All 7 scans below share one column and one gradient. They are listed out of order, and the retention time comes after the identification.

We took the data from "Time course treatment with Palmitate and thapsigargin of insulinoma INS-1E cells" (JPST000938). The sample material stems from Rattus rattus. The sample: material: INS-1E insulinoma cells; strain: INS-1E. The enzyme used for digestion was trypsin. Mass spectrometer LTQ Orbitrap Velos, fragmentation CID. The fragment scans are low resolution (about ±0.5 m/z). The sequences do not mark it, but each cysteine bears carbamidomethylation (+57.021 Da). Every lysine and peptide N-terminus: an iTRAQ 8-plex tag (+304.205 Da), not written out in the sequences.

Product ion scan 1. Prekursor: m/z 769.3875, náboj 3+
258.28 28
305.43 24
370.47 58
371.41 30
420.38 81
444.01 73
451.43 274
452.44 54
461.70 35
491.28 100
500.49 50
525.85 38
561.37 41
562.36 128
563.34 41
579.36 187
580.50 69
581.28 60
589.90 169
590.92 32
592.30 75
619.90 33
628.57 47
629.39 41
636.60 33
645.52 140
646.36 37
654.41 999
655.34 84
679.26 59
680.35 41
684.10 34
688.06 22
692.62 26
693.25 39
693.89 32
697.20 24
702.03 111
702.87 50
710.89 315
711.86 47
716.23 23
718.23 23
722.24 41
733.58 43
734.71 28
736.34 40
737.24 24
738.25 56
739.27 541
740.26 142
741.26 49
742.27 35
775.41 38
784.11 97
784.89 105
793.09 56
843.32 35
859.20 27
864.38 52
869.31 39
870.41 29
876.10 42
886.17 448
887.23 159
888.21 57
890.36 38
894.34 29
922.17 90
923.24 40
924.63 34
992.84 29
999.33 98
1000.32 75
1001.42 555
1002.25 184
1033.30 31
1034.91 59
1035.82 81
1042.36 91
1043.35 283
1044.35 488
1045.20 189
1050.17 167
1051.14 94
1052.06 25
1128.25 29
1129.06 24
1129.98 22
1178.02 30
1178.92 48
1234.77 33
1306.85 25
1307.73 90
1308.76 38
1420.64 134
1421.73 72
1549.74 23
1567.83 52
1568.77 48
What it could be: {"DATSNEQQELFCQK": "almost certain, 99%"}
Peaks accounted for: b1+ at 420.38; y1+ at 451.43; y1+ 13C at 452.44; b2+ at 491.28; y2-NH3+ at 562.36; y2-NH3+ 13C at 563.34; y2+ at 579.36; y2+ 13C at 580.50; b8++ at 589.90; b3+ at 592.30; b9-H2O++ at 645.52; b9++ at 654.41; b4+ at 679.26; b10-H2O++ at 702.03; b10++ at 710.89; y3+ at 739.27; y3+ 13C at 740.26; b11++ at 784.11; b12++ at 864.38; y4+ at 886.17; y4+ 13C at 887.23; b6+ at 922.17; b6+ 13C at 923.24; y5+ at 999.33; y5+ 13C at 1000.32; b7+ at 1050.17; b7+ 13C at 1051.14; b9+ at 1307.73; b9+ 13C at 1308.76; b10+ at 1420.64; b10+ 13C at 1421.73; b11+ at 1567.83; b11+ 13C at 1568.77
Eluted at 40.0 min

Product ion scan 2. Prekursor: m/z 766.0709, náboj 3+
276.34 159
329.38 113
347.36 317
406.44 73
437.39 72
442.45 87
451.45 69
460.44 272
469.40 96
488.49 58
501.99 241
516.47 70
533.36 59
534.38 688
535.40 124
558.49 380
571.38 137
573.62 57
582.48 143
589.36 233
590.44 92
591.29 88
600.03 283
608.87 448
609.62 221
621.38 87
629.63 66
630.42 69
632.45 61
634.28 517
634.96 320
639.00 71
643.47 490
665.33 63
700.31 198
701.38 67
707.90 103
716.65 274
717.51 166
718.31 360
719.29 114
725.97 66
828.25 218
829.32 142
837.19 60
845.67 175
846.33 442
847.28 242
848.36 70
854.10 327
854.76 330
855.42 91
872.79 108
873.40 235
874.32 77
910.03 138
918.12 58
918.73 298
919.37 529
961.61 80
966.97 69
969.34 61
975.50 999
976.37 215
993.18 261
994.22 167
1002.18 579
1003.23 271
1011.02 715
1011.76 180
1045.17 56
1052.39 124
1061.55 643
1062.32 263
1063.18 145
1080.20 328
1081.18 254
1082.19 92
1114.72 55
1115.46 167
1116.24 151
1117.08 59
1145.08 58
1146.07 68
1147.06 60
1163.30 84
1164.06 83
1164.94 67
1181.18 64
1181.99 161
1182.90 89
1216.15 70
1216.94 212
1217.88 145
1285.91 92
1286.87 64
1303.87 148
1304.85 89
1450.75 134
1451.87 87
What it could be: {"TQPLEELTSFQEEIATR": "almost certain, 99%"}
Peaks accounted for: y3+ at 347.36; y4+ at 460.44; b2+ at 534.38; b2+ 13C at 535.40; y5+ at 589.36; y5+ 13C at 590.44; b8-H2O++ at 600.03; b8++ at 608.87; b9-H2O++ at 643.47; y6-H2O+ at 700.31; y6-H2O+ 13C at 701.38; y6+ at 718.31; y6+ 13C at 719.29; b10++ at 725.97; y7-H2O+ at 828.25; y7-H2O+ 13C at 829.32; y7+ at 846.33; y7+ 13C at 847.28; b12++ at 854.76; b5-H2O+ at 855.42; b5+ at 873.40; b5+ 13C at 874.32; b13-H2O++ at 910.03; b13++ at 919.37; b14++ at 975.50; b15-H2O++ or b6+ at 1002.18; b15++ at 1011.02; b16++ at 1061.55; b7+ at 1115.46; b10+ at 1450.75; b10+ 13C at 1451.87
Eluted at 60.1 min

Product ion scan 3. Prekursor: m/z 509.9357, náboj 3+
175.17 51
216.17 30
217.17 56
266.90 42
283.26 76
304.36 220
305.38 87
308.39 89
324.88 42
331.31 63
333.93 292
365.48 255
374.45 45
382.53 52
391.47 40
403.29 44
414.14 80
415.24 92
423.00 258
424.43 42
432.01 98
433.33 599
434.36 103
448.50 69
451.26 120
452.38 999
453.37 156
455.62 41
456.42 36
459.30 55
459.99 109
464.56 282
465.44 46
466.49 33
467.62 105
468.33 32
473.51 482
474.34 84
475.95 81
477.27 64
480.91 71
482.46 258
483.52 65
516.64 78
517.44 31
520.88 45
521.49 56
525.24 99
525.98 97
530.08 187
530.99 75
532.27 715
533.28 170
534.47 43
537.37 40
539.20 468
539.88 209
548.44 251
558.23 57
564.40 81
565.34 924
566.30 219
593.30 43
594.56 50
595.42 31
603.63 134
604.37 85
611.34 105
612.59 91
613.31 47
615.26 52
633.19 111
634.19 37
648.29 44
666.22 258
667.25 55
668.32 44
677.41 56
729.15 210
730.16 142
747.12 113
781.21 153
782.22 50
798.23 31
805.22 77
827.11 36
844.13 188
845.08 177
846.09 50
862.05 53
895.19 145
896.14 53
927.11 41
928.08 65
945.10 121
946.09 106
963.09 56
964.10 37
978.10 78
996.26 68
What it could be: {"FITDNTVEER": "almost certain, 99%"}
Peaks accounted for: y1+ at 175.17; y2+ at 304.36; y3-H2O+ at 415.24; y7++ at 432.01; y3+ at 433.33; y3+ 13C at 434.36; b1+ at 452.38; b1+ 13C at 453.37; y8++ at 482.46; y4+ at 532.27; y4+ 13C at 533.28; a2+ at 537.37; y9++ or b7-H2O++ at 539.20; b7++ at 548.44; b2+ at 565.34; b2+ 13C at 566.30; y5+ at 633.19; y5+ 13C at 634.19; b3+ at 666.22; b3+ 13C at 667.25
Eluted at 41.7 min

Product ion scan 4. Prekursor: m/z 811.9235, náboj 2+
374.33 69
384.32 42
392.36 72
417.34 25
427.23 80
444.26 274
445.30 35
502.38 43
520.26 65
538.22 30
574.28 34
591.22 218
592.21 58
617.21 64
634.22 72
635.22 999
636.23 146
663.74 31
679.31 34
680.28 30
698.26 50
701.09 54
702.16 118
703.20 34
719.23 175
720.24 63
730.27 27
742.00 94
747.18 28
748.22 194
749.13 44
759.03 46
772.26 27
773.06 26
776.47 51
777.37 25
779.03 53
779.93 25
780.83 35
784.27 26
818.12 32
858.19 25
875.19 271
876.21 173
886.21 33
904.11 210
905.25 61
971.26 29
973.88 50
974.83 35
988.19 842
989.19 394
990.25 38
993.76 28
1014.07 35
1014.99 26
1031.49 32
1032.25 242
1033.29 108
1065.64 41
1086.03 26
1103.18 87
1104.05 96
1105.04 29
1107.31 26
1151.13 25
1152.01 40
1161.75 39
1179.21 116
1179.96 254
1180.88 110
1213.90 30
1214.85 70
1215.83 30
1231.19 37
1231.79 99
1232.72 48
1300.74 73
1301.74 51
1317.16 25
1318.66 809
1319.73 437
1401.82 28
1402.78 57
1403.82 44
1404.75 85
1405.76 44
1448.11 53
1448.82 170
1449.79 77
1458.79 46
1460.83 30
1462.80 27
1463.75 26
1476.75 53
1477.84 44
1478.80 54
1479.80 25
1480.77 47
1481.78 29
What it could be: {"SQDLGVQFPGDR": "almost certain, 99%"}
Peaks accounted for: y4+ at 444.26; y4+ 13C at 445.30; b2+ at 520.26; y5+ at 591.22; y5+ 13C at 592.21; b3-H2O+ at 617.21; b3+ at 635.22; b3+ 13C at 636.23; y6-NH3+ at 702.16; y6-NH3+ 13C at 703.20; y6+ at 719.23; b4-H2O+ at 730.27; b4+ at 748.22; b4+ 13C at 749.13; y8+ at 875.19; y8+ 13C at 876.21; b6+ at 904.11; b6+ 13C at 905.25; y9+ at 988.19; y9+ 13C at 989.19; b7+ at 1032.25; b7+ 13C at 1033.29; y10+ at 1103.18; b11+ at 1448.82; b11+ 13C at 1449.79
Eluted at 43.9 min

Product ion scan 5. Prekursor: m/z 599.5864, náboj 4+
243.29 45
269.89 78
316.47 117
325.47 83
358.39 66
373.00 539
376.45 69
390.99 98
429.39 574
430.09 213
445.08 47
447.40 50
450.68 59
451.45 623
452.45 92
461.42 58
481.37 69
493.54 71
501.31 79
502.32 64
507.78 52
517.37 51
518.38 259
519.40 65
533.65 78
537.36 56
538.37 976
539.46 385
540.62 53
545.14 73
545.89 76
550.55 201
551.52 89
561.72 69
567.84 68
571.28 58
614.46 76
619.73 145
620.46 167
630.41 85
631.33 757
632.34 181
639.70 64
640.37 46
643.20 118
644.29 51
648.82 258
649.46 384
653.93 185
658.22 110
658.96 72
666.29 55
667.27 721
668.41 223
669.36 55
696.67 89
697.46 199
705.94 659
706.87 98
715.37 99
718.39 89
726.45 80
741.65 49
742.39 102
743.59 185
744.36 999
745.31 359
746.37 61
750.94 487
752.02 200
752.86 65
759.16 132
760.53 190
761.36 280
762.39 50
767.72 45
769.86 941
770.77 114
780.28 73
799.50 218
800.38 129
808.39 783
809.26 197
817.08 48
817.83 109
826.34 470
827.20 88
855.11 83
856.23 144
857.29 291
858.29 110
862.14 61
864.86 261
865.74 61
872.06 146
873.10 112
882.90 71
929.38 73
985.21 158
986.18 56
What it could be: {"AAALLLQNDTNADIESK": "almost certain, 99%"}
Peaks accounted for: y1+ at 451.45; y1+ 13C at 452.45; b3+ at 518.38; b3+ 13C at 519.40; y2+ at 538.37; y2+ 13C at 539.46; b8++ at 550.55; b4+ at 631.33; b4+ 13C at 632.34; y9++ at 648.82; b10++ at 658.22; y3+ at 667.27; y3+ 13C at 668.41; y10++ at 705.94; b11++ at 715.37; b5-H2O+ at 726.45; b5+ at 744.36; b5+ 13C at 745.31; b12++ at 750.94; y11++ at 769.86; y4+ at 780.28; b13-H2O++ at 799.50; b13++ at 808.39; y12++ at 826.34; b14++ at 864.86; y13++ at 882.90
Eluted at 52.0 min

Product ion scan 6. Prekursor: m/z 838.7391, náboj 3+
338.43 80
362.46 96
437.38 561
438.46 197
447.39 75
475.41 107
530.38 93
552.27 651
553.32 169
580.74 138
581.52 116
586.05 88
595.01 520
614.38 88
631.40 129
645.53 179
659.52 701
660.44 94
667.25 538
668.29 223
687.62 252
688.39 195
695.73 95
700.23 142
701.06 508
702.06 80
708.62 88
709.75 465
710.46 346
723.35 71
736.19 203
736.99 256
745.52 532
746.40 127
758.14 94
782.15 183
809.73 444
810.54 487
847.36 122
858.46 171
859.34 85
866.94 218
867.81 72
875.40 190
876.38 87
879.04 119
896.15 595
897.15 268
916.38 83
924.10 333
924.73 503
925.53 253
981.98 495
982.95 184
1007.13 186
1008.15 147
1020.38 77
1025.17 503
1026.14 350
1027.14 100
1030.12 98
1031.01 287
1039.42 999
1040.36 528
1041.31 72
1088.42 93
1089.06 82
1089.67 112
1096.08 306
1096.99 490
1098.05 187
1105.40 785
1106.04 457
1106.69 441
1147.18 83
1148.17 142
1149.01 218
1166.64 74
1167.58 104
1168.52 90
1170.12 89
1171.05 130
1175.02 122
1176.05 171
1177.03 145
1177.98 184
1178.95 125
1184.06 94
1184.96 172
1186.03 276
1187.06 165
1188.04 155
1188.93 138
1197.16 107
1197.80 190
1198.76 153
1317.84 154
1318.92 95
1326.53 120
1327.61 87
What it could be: {"GIRPFPSEETAENDDDVYR": "almost certain, 99%"}
Peaks accounted for: y3+ at 437.38; y3+ 13C at 438.46; a2+ at 447.39; b7++ at 530.38; y4+ at 552.27; y4+ 13C at 553.32; b8++ at 595.01; b3+ at 631.40; b9++ at 659.52; y5+ at 667.25; y5+ 13C at 668.29; b10++ at 709.75; b11++ at 745.52; y6+ at 782.15; b12++ at 809.73; b13++ at 866.94; b5+ at 875.40; b5+ 13C at 876.38; y7+ at 896.15; y7+ 13C at 897.15; b14++ at 924.73; b15++ at 981.98; y17++ at 1020.38; y8+ at 1025.17; y8+ 13C at 1026.14; b16++ at 1039.42; b17++ at 1089.06; y11+ at 1326.53; y11+ 13C at 1327.61
Eluted at 42.3 min

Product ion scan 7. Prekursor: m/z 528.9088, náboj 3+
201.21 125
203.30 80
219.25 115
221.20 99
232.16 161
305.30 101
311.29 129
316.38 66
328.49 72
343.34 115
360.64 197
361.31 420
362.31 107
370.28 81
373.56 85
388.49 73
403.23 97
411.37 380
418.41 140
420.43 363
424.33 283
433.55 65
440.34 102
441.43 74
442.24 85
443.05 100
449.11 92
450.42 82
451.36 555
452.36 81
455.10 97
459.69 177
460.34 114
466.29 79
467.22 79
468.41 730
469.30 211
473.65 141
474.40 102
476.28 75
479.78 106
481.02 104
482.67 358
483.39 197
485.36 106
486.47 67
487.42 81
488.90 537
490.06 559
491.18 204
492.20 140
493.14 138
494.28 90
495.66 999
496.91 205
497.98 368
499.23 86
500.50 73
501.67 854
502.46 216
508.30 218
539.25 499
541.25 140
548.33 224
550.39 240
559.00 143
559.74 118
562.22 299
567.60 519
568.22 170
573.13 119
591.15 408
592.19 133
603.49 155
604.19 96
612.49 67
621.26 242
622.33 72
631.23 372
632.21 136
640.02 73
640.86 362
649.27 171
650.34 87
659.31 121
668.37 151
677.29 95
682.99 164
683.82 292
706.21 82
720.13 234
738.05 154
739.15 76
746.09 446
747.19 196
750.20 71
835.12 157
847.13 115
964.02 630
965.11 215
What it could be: {"YYDTM[Oxidation]TEEGR": "almost certain, 99%"}
Peaks accounted for: y2+ at 232.16; y3+ at 361.31; y3+ 13C at 362.31; y7++ at 420.43; b5-H2O++ at 488.90; y4+ at 490.06; y4+ 13C at 491.18; b5++ at 497.98; b6-H2O++ at 539.25; b6++ at 548.33; y5+ at 591.15; y5+ 13C at 592.19; b2+ at 631.23; b2+ 13C at 632.21; b8++ at 677.29; b3+ at 746.09; b3+ 13C at 747.19
Eluted at 22.3 min